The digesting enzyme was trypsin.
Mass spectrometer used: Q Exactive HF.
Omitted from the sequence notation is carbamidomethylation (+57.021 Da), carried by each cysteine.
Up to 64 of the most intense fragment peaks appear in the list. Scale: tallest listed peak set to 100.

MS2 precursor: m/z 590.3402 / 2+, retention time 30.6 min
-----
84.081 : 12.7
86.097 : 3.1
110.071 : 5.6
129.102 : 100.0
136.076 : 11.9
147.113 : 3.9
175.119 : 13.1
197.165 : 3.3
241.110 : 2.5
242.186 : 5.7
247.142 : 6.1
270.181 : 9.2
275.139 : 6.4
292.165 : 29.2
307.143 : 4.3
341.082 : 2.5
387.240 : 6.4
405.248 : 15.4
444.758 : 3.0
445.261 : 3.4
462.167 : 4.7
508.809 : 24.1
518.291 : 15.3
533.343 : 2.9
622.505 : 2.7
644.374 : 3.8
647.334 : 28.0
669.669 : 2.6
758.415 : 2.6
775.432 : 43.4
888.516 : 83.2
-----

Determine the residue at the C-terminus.
The residue is arginine (R).

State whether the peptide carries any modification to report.
Negative.

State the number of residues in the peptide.
9 amino acid residues.

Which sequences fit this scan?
{"YKLKETLER": "99%"}

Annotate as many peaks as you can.
immonium K-NH3 (84.081), immonium L/I (86.097), immonium Y (136.076), y1 (175.119), int(KL) (242.186), b2-NH3 (275.139), b2 (292.165), b3-H2O (387.240), b3 (405.248), y7++ (444.758), y7++ isotope (445.261), y8++ (508.809), y4 (518.291), b4 (533.343), b5-H2O (644.374), y5 (647.334), y6-NH3 (758.415), y6 (775.432), y7 (888.516)